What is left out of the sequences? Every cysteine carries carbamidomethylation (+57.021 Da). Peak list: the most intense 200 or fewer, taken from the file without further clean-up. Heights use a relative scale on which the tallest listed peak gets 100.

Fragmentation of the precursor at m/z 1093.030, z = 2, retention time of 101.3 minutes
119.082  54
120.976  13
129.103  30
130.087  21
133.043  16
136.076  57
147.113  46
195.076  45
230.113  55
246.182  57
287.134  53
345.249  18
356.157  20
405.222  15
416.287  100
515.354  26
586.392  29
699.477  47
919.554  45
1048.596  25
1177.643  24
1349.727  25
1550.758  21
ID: TQGSTCSNTAEEGYLAVAVVK
Assignment confidence: 0.99
PTMs: only the fixed ones; Formula: C91H149N25O35S; Calculated monoisotopic mass: 2184.0369 Da; Intensity explained: 82%
Fragment assignments:
  129.103 y1-H2O
  130.087 y1-NH3
  133.043 immonium C(cam)
  136.076 immonium Y
  147.113 y1
  230.113 b2
  246.182 y2
  287.134 b3
  345.249 y3
  356.157 b4-H2O
  416.287 y4
  515.354 y5
  586.392 y6
  699.477 y7
  919.554 y9
  1048.596 y10
  1177.643 y11
  1349.727 y13

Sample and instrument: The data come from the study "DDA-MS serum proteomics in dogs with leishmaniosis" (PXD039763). Biological source: Canis lupus familiaris. Recorded for this sample: material: serum; extract: SCX elution 100 mM NH4HCO3. Digestion: trypsin. The spectra were recorded on Q Exactive.